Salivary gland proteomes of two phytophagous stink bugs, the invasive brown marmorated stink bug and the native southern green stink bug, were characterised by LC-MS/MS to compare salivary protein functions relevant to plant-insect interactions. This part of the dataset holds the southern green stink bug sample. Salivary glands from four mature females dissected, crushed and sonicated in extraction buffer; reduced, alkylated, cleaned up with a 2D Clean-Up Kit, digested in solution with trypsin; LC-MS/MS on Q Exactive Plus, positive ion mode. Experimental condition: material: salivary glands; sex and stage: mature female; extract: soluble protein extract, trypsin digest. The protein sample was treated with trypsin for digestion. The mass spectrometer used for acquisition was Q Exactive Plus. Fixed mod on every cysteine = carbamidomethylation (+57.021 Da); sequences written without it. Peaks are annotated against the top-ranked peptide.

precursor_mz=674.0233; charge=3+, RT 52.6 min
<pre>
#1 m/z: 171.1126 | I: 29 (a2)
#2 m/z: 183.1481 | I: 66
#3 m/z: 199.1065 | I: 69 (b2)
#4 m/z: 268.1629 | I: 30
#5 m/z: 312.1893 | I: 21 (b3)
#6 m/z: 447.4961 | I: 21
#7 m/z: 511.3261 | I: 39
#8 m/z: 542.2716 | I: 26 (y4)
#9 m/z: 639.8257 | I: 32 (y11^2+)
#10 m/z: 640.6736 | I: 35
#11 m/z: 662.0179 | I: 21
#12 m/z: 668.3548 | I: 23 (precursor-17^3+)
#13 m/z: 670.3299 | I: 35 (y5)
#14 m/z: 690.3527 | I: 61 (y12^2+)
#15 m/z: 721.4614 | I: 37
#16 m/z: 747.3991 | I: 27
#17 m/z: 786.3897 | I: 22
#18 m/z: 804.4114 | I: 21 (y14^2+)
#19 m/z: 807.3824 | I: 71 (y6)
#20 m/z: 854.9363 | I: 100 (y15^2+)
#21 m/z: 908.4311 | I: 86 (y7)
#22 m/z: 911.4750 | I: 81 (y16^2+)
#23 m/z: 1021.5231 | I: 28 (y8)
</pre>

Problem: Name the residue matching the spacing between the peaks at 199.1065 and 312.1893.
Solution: Taking the difference yields 113.0828, in agreement with leucine or isoleucine (L/I), residue mass 113.0841.

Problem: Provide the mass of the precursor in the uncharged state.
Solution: 2019.048 Da, from (m/z − 1.00728) × 3.

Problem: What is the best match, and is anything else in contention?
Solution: TPLTDLTGSILTHQYFGR
Confidence: 0.99

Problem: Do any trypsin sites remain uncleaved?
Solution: No site was missed.

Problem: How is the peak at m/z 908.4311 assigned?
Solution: m/z 908.4311: y7, the last 7 residues (THQYFGR), charge 1+.